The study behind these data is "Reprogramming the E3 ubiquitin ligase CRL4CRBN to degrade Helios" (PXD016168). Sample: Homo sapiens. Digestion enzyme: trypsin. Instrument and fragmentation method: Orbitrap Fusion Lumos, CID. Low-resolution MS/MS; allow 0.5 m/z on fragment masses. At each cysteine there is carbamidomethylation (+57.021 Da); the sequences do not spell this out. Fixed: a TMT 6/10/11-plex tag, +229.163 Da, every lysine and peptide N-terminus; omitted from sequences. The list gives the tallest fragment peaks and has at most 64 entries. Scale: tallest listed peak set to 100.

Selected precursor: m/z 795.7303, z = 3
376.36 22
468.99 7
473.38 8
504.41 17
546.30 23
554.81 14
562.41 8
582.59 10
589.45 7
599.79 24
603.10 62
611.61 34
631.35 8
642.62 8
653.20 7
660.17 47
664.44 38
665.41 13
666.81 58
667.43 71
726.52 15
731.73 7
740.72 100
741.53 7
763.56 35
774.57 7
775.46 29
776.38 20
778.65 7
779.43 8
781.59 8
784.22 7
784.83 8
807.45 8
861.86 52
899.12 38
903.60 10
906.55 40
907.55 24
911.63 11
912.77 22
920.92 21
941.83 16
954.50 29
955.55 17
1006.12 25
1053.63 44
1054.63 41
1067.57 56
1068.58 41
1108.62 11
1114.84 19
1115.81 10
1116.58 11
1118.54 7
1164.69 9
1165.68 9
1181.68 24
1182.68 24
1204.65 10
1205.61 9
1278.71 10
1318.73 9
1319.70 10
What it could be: {"SGGDCTFIHQFIECQK": "99%"}
Bond coverage: 10 of 15
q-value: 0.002
Protein match: Sarcolemmal membrane-associated protein (SLMAP, Q14BN4)
Position in protein: 402-417
Taxon: Homo sapiens
Observed mass: 2384.169 Da
Peak annotations: 376.36 = y1, 504.41 = y2, 546.30 = b4, 603.10 = b9^2, 660.17 = y8^2, 664.44 = y3, 665.41 = y3 iso1, 666.81 = b10^2, 740.72 = b11^2, 775.46 = y4-H2O, 779.43 = a6, 807.45 = b6, 861.86 = b13^2, 906.55 = y5, 907.55 = y5 iso1, 911.63 = y12-H2O^2, 920.92 = y12^2, 941.83 = b14^2, 954.50 = b7, 955.55 = b7 iso1, 1053.63 = y6, 1067.57 = b8, 1068.58 = b8 iso1, 1164.69 = y7-NH3, 1181.68 = y7, 1204.65 = b9, 1205.61 = b9 iso1, 1318.73 = y8